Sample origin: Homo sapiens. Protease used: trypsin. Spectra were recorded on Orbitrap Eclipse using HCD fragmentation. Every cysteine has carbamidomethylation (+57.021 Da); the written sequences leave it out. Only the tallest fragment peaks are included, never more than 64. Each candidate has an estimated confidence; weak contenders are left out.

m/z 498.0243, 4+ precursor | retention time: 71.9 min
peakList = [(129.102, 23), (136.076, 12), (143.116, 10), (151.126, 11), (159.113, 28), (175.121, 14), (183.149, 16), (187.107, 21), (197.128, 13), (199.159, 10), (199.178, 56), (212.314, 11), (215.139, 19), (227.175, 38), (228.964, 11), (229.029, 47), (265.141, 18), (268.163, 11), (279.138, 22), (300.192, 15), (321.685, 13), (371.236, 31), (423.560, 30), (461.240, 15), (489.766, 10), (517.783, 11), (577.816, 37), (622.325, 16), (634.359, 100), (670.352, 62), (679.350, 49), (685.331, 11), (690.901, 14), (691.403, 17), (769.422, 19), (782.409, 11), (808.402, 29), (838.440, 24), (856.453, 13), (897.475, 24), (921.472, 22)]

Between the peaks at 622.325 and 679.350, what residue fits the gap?
The separation is 57.025, consistent with glycine (G) at residue mass 57.021.

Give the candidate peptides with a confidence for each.
#1 SDRTPLVSVLLEGPPHSGK: very high, 99%

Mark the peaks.
- b6, 670.352
- y7, 679.350
- y8, 808.402
- b8-H2O, 838.440
- y1-H2O, 129.102
- b5(2+), 279.138
- y9, 921.472
- y2-NH3, 187.107
- b7, 769.422
- y6, 622.325
- int(LVS), 300.192
- y9(2+), 461.240
- b8, 856.453
- y10(2+), 517.783

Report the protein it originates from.
Vesicle-fusing ATPase (NSF, P46459), residues 531 to 549.